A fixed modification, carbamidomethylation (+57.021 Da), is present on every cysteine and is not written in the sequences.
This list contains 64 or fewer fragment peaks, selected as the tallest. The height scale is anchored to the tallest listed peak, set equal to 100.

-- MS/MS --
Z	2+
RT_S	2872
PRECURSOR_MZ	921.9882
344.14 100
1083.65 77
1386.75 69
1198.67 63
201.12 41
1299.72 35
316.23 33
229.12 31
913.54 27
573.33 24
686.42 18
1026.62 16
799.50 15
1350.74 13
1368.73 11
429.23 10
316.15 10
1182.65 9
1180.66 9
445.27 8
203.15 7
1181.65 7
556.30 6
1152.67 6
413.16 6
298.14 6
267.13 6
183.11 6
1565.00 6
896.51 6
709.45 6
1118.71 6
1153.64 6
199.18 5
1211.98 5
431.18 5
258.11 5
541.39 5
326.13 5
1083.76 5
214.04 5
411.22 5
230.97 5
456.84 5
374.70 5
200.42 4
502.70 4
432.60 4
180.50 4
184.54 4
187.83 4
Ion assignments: 203.15 [y1], 316.23 [y2], 445.27 [y3], 573.33 [y4], 686.42 [y5], 799.50 [y6], 913.54 [y7], 1026.62 [y8], 1083.65 [y9], 1198.67 [y10], 1299.72 [y11], 1386.75 [y12], 229.12 [b2], 344.14 [b3], 556.30 [y4-NH3], 896.51 [y7-NH3], 1180.66 [y10-H2O], 1181.65 [y10-NH3], 1368.73 [y12-H2O], 326.13 [b3-H2O], 201.12 [a2], 316.15 [a3], 258.11 [int QE], 431.18 [int DDIS], 1182.65 [y10-NH3+i]
Assignment: LDDISTDGLNLIQEIR[+28.0313] (0.90)
Modifications: dimethylation on R16 | Chemical formula: C79H135N21O29 | Bond coverage: 14 of 15 | Protein: Probable transaldolase (tal, A5FB46) | Residues: 137-152 | Taxon: Flavobacterium johnsoniae | Neutral mass: 1841.962 Da | Order taken from the database: L1-D2

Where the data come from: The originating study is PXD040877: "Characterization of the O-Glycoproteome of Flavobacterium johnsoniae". The sample derives from Flavobacterium johnsoniae UW101. Recorded for this sample: strain: UW101; material: soluble fraction; extract: SDS-PAGE gel bands, trypsin digest. The digestion used trypsin. Acquisition instrument: Orbitrap Fusion Lumos.